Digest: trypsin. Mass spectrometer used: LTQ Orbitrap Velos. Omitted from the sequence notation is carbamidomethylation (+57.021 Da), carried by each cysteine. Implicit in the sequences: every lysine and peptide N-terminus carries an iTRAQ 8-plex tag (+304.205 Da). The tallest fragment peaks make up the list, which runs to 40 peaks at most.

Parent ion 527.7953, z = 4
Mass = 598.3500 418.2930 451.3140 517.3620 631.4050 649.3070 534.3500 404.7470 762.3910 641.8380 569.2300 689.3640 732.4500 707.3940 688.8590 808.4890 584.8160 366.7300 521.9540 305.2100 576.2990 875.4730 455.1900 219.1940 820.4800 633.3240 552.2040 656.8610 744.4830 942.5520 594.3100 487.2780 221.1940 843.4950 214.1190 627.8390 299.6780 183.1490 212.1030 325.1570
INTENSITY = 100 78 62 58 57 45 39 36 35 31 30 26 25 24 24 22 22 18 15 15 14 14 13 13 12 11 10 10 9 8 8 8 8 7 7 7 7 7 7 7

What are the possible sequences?
LVNTPNQDNPLM[Oxidation]K (almost certain, 99%)

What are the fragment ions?
212.1030 (PN internal), 214.1190 (VN internal), 299.6780 (y2++), 305.2100 (tag ion), 404.7470 (y4++), 418.2930 (b1+), 451.3140 (y1+), 517.3620 (b2+), 534.3500 (y2-CH4SO+), 569.2300 (PNQDN internal), 598.3500 (y2+), 631.4050 (b3+), 656.8610 (y9-CH4SO++), 688.8590 (y9++), 689.3640 (y9++ iso1), 732.4500 (b4+), 744.4830 (y4-CH4SO+), 808.4890 (y4+)

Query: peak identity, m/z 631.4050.
At m/z 631.4050: b3+, corresponding to the first 3 residues (LVN), charge 1+.

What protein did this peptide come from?
Superoxide dismutase (PTTT1_LOCUS13902, A0A8J9S3M0), residues 142 to 154.

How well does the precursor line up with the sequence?
The calculated value is m/z 527.7962, and the resulting error is -1.7 ppm.